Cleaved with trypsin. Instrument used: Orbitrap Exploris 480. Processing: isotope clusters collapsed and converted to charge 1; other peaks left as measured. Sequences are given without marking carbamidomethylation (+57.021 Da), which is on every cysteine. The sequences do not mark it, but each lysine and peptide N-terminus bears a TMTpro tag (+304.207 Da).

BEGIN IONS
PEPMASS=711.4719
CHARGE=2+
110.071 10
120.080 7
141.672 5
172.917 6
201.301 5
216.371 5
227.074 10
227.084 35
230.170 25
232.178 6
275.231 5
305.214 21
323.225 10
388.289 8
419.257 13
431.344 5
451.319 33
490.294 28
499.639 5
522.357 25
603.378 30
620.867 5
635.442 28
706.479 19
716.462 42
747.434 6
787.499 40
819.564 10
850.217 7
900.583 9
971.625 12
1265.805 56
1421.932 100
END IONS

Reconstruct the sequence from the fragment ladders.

Precursor neutral mass is 1420.929 Da (m/z 711.4719, charge state 2+).

For the y series, read from the C-terminus and start from water plus a proton (19.018):
y1 451.319: +432.301 = K(+304.21)
y2 522.357: +71.038 = A
y3 635.442: +113.085 = L/I
y4 706.479: +71.037 = A
y5 819.564: +113.085 = L/I
From the last y ion to the whole peptide (MH+): 602.37 = a gap, left open

b series, reading in from the N-terminus, initial value a proton (1.007):
b1 419.257: +418.250 = N with the terminal +304.21
b2 490.294: +71.037 = A
b3 603.378: +113.084 = L/I
b4 716.462: +113.084 = L/I
b5 787.499: +71.037 = A
b6 900.583: +113.084 = L/I
b7 971.625: +71.042 = A
MH+ - H2O - last b ion: 432.30 = K(+304.21)

The matching sequence is NALLALAK, which has a calculated mass of 1420.926 Da. The ladders do not distinguish L from I.

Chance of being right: 99%
Interpreted peaks:
1421.932: parent
716.462: b4
787.499: b5
451.319: y1
603.378: b3
635.442: y3
490.294: b2
522.357: y2
305.214: intact tag
706.479: y4
419.257: b1
971.625: b7
819.564: y5
900.583: b6